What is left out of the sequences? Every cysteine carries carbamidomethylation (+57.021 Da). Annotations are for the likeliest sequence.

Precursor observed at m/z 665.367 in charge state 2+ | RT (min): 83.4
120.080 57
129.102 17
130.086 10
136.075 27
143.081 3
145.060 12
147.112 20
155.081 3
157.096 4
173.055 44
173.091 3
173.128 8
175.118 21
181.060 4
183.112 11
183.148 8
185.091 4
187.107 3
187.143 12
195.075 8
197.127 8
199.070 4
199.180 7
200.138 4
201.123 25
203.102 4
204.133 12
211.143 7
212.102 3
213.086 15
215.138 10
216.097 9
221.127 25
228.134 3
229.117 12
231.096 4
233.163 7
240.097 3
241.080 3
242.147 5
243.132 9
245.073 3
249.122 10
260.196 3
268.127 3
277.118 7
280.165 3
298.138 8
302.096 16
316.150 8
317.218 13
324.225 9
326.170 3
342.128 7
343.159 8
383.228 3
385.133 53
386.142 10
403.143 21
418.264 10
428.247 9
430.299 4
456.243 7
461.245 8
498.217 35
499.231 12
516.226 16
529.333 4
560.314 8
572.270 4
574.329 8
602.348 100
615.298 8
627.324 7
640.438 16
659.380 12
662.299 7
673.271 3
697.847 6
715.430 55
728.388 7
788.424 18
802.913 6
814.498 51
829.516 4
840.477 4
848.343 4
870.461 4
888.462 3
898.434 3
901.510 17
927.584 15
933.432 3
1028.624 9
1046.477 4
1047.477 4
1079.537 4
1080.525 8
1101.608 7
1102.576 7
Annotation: 147.112: y1 +K; 260.196: y2 +I; 317.218: y3 +G; 418.264: y4 +T; 602.348: y6 +PS; 715.430: y7 +I; 814.498: y8 +V; 927.584: y9 +L; 1028.624: y10 +T; 173.055: b1 +[+43.0058]-E; 302.096: b2 +E; 403.143: b3 +T; 516.226: b4 +L; 615.298: b5 +V; 728.388: b6 +I; 129.102: y1-18; 130.086: y1-17; 385.133: b3-18; 498.217: b4-18; 145.060: a1; 157.096: internal-PS-28; 183.148: internal-IP-28; 185.091: internal-PS; 187.143: internal-TL-28; 197.127: internal-TL-18; 203.102: internal-ET-28; 211.143: internal-IP; 213.086: internal-ET-18; 215.138: internal-TL; 231.096: internal-ET; 343.159: internal-PSTG; 456.243: internal-PSTGI
Peptide call: [+43.0058]-EETLVIPSTGIK (0.99)
Modifications: carbamylation on the N-terminus
Molecular formula: C58H100N14O21
Theoretical neutral mass: 1328.7187 Da
From protein: Protein LTV1 homolog (LTV1, Q96GA3)
Protein positions: 97-108
Organism: Homo sapiens
Neutral mass: 1328.719 Da
Order taken from the database: P7-S8

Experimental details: The sample analysed here came from Homo sapiens. The protease used was trypsin. Acquired with HCD fragmentation.